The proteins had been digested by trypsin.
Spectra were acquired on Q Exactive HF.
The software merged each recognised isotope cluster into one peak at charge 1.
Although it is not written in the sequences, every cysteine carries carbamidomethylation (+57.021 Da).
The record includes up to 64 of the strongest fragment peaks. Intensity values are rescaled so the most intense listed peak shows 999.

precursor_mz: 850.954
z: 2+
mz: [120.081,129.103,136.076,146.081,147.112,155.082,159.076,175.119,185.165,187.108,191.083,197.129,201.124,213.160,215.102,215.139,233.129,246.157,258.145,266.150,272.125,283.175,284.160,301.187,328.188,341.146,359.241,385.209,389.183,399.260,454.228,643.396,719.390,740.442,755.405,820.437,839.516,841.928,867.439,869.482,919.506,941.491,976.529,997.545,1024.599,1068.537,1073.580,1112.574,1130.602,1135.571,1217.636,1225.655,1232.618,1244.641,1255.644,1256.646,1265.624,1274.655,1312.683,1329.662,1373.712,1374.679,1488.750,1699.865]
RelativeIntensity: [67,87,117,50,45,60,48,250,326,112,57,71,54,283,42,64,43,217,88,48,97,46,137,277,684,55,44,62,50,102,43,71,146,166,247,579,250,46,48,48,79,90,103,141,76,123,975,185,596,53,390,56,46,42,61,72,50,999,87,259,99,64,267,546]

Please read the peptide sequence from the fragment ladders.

The precursor ion (m/z 850.954, charge 2+) has a neutral mass of 1699.893 Da.

Take water plus a proton (19.018) as the start and read the y series from the C-terminus:
y1 175.119: +156.101 = R
y2 246.157: +71.038 = A
y3 359.241: +113.084 = L/I
y 719.390: +360.149 = a stretch that the mass alone does not identify
y 820.437: +101.047 = T
y 919.506: +99.069 = V
y 976.529: +57.023 = G
y 1073.580: +97.051 = P
y 1130.602: +57.022 = G
y 1217.636: +87.034 = S
y 1274.655: +57.019 = G
y 1373.712: +99.057 = V
y 1488.750: +115.038 = D
The gap from the last y ion to the whole peptide (MH+) is 212.15, which corresponds to a mass that would fit L/I + V

The b ions, taken from the N-terminus, build up from a proton (1.007):
b2 213.160: +212.153 = a mass that would fit L/I + V
b3 328.188: +115.028 = D

Putting the steps together: <212.153>DVGSGPGVT<360.149>LAR. This is not a full sequence. Mass does not tell L from I, so L stands for either.

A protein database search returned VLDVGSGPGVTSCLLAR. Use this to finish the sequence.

Gap 212.153 -> VL (212.152)
Gap 360.149 -> SC[Carbamidomethyl]L (360.147)
The whole peptide comes to 1699.893 Da, against 1699.893 measured.

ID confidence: 99%
Peaks accounted for:
m/z 175.12: y1
m/z 246.16: y2
m/z 359.24: y3
m/z 719.39: y6
m/z 820.44: y7
m/z 919.51: y8
m/z 976.53: y9
m/z 1073.58: y10
m/z 1130.60: y11
m/z 1217.64: y12
m/z 1274.66: y13
m/z 1373.71: y14
m/z 1488.75: y15
m/z 213.16: b2
m/z 328.19: b3
m/z 1256.65: y13-H2O
m/z 185.17: a2
m/z 155.08: internal GP
m/z 187.11: internal DV-CO
m/z 201.12: internal VT
m/z 215.10: internal DV
m/z 258.15: internal GVT
m/z 272.13: internal DVG
m/z 385.21: internal LDVG